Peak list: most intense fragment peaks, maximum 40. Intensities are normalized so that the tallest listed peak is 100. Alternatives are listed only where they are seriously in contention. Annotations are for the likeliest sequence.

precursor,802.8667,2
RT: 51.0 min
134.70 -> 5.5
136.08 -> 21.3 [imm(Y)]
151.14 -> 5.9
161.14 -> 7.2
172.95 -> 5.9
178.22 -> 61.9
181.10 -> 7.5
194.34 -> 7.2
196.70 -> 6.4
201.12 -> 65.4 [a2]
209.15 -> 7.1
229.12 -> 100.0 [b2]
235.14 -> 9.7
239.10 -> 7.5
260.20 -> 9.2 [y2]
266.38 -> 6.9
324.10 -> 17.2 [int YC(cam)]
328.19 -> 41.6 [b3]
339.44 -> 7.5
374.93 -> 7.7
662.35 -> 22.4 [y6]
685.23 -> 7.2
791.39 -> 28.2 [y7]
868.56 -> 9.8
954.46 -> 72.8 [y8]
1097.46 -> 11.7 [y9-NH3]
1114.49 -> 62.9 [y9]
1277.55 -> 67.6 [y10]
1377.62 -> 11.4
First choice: DLVYC(cam)YENSNSIK
Certainty: very strong
Mods: carbamidomethylation on C5 | Theoretical neutral mass: 1603.7188 Da | Backbone bonds with an ion: 7 of 12 | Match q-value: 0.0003 | Protein: Origin recognition complex subunit 3 N-terminal domain-containing protein (PBANKA_0513900, A0A509AGM7) | Species: Plasmodium berghei | Observed mass: 1603.719 Da | Order taken from the database: D1-L2, N8-S11, I12-K13

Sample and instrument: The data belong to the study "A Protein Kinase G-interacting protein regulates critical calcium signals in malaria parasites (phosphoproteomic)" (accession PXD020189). The sample was taken from Plasmodium berghei ANKA. Recorded for this sample: strain: ANKA. The protease used was trypsin. Acquired on Orbitrap Fusion Lumos.